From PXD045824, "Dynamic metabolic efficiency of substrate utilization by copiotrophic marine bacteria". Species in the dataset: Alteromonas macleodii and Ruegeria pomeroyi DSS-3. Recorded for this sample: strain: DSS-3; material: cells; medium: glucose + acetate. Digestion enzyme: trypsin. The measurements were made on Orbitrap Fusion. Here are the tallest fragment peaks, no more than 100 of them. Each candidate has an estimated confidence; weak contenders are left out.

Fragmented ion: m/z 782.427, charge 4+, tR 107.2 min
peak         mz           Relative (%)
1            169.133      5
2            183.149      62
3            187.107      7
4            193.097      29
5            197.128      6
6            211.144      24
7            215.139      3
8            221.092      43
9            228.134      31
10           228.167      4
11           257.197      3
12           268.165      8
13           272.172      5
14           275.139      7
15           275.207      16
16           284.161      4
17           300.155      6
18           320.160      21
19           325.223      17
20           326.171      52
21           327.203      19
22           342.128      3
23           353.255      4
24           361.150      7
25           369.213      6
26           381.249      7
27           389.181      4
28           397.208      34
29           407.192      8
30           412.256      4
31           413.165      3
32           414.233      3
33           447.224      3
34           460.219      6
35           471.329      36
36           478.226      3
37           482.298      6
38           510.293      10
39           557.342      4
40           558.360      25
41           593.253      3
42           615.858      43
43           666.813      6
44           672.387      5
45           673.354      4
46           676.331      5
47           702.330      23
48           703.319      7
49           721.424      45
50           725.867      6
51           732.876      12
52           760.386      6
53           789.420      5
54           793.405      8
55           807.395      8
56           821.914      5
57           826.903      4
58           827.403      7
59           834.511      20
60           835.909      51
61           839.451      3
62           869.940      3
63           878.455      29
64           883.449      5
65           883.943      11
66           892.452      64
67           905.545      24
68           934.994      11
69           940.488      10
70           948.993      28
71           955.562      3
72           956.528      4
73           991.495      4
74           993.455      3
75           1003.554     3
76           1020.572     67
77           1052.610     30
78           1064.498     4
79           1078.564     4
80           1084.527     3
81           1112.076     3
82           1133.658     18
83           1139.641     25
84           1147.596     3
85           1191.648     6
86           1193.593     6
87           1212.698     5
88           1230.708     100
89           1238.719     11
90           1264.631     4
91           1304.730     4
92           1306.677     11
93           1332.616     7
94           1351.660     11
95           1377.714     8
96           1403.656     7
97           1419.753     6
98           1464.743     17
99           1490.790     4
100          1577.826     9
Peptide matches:
- GYVSADKNRPEDAPIGLIPIDAIYSPVKK (confidence 99%)
Molecular formula: C142H228N36O43
Theoretical neutral mass: 3125.6761 Da
Bond coverage: 21 of 28
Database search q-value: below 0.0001
Source protein: DNA-directed RNA polymerase subunit alpha (rpoA, Q5LW32)
Observed mass: 3125.679 Da
Stretches of unproven order: G1-Y2, K7-R9, P10-D12, P14-I15, P26-V27
What each peak is:
1230.708  y11
1020.572  y9
892.452  b17++
183.149  int. PI-CO
326.171  int. PID
835.909  b16++
721.424  y6
221.092  b2
615.858  y11++
471.329  y4
397.208  int. DAPI
193.097  a2
948.993  b18++
558.360  y5
905.545  y8
211.144  int. PI
702.330  b13++
320.160  b3
834.511  y7
1133.658  y10
325.223  int. PVK
275.207  y2
883.943  b17-NH3++
510.293  int. PIDAI
940.488  b18-NH3++
407.192  b4
268.165  int. PIG
807.395  b15++
827.403  b16-NH3++
1403.656  b13
381.249  int. PIGL
187.107  int. VS
1332.616  b12
300.155  int. IDA
666.813  b12++
460.219  b5-H2O
197.128  int. PV
883.449  b17-H2O++
1212.698  y11-H2O
169.133  int. PV-CO
673.354  int. PIDAIY
412.256  int. SPVK
826.903  b16-H2O++
284.161  int. SPV
991.495  b9
389.181  b4-H2O
1490.790  b28++
593.253  b6
478.226  b5
257.197  y2-H2O
1003.554  y9-NH3
447.224  int. YSPV
413.165  int. PEDA
342.128  int. PED